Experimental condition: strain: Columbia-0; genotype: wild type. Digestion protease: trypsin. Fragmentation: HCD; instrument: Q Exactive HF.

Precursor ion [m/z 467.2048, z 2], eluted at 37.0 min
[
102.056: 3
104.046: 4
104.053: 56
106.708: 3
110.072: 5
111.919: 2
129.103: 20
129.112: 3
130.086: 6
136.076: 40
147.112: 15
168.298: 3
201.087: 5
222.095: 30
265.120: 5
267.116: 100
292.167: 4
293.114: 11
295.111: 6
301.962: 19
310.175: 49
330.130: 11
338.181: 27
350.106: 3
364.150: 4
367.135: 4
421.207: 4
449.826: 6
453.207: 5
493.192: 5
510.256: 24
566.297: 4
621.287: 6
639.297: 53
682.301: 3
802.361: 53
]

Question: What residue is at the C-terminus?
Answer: Lysine (K)

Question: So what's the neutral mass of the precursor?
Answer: 932.395 Da. Working: subtract the proton mass 1.00728 from the m/z, then multiply by 2.

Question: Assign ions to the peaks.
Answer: 147.112 is y1+, 310.175 is y2+, 510.256 is y4+, 639.297 is y5+, 802.361 is y6+, 295.111 is b2+, 129.103 is y1-H2O+, 130.086 is y1-NH3+, 292.167 is y2-H2O+, 421.207 is y3-H2O+, 621.287 is y5-H2O+, 267.116 is a2+, 201.087 is EA internal, 265.120 is YE-CO internal, 293.114 is YE internal, 330.130 is EAE internal, 364.150 is YEA internal, 493.192 is YEAE internal, 102.056 is imm E, 104.053 is imm M, 136.076 is imm Y

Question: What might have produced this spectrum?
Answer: MYEAEYK 0.99